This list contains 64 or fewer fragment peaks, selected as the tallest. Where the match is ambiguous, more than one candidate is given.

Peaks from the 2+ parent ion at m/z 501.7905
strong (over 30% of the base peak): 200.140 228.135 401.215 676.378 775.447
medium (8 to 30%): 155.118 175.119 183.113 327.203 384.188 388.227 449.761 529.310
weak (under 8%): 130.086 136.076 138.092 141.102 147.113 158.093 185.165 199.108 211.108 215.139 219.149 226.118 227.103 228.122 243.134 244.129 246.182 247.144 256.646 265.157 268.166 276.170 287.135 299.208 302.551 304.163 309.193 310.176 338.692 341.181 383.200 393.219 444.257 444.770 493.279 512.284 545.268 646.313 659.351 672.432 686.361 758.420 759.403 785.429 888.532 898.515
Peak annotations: {"175.119": "y1 +R", "304.163": "y2 +E", "401.215": "y3 +P", "529.310": "y4 +K", "265.157": "y4^2+", "676.378": "y5 +F", "338.692": "y5^2+", "775.447": "y6 +V", "388.227": "y6^2+", "888.532": "y7 +L", "444.770": "y7^2+", "228.135": "b2 +NL", "327.203": "b3 +V", "158.093": "y1-NH3", "287.135": "y2-NH3", "383.200": "y3-H2O", "384.188": "y3-NH3", "512.284": "y4-NH3", "256.646": "y4-NH3^2+", "659.351": "y5-NH3", "758.420": "y6-NH3", "211.108": "b2-NH3", "309.193": "b3-H2O", "310.176": "b3-NH3", "200.140": "a2", "299.208": "a3", "493.279": "precursor-NH3^2+", "199.108": "internal-PE-CO", "219.149": "internal-VF-CO", "227.103": "internal-PE", "247.144": "internal-VF", "276.170": "internal-FK"}
Rank 1: NLVFKPER - confident, 99%
Modifications: none
Calculated monoisotopic mass: 1001.5658 Da
Mass error: +0.6 ppm
Share of listed intensity explained: 79%
Cleavages seen: 7 of 7
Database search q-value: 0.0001
Species: Cajanus cajan
Precursor neutral mass: 1001.566 Da
Order not shown by the fragments: none

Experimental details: The specimen is from Cajanus cajan. Sample conditions: material: leaf. Enzyme used for proteolysis: trypsin. The measurements were made on Q Exactive HF.